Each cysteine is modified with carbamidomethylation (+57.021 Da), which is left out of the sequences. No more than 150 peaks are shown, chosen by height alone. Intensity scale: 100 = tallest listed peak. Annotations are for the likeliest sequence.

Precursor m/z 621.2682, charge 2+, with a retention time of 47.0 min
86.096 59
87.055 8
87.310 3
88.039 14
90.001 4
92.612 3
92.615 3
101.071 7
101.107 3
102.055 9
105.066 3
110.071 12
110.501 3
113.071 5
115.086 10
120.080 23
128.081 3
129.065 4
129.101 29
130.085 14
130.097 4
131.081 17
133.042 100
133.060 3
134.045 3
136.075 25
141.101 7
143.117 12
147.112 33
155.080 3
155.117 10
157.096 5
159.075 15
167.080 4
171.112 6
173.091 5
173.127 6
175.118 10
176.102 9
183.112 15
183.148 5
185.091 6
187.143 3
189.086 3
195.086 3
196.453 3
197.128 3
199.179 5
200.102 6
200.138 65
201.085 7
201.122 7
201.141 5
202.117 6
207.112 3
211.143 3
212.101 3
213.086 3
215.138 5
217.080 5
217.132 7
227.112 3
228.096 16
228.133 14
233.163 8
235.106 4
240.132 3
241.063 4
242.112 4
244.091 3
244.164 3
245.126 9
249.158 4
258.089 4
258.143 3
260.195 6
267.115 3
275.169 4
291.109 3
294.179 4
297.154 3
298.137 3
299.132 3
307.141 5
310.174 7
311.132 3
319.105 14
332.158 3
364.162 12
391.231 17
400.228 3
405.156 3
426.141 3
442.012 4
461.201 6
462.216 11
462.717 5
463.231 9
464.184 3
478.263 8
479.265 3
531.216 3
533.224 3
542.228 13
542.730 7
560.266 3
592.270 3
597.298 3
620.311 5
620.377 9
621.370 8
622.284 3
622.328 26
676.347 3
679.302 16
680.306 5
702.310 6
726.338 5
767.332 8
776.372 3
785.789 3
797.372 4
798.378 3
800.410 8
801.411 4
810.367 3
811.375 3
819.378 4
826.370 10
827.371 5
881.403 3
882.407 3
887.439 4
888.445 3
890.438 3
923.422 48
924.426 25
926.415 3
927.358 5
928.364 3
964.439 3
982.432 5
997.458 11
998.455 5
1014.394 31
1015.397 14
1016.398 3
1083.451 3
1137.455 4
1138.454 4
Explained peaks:
147.112,y1
307.141,y2
364.162,y3
463.231,y4
592.270,y5
679.302,y6
826.370,y7
923.422,y8
462.216,y8(2+)
1083.451,y9
542.228,y9(2+)
159.075,b2
319.105,b3
129.101,y1-18
130.085,y1-17
533.224,y9-18(2+)
1137.455,y10-17
131.081,a2
291.109,a3
332.158,internal-PFS
405.156,internal-CPF
461.201,internal-PFSE
560.266,internal-PFSEV
101.107,immonium K
102.055,immonium E
120.080,immonium F
133.042,immonium C(cam)
134.045,immonium C(cam) M+1
462.717,y8(2+) M+1
542.730,y9(2+) M+1
680.306,y6 M+1
827.371,y7 M+1
924.426,y8 M+1
1138.454,y10-17 M+1
Interpretation: SACPFSEVGCK - 99%
Calculated monoisotopic mass: 1240.5216 Da | Bond coverage: 9 of 10 | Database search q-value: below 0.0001 | Source protein: TNF receptor-associated factor (traf2b, A0A671YW81) | Taxon: Sparus aurata | Observed mass: 1240.522 Da | Order not fixed by the main ion series: S1-A2

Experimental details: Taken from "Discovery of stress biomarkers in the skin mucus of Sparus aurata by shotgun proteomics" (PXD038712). The sample derives from Sparus aurata. The sample: material: skin mucus; treatment: repeated net-handling. Proteins were subjected to digestion with trypsin. The mass spectrometer was Q Exactive.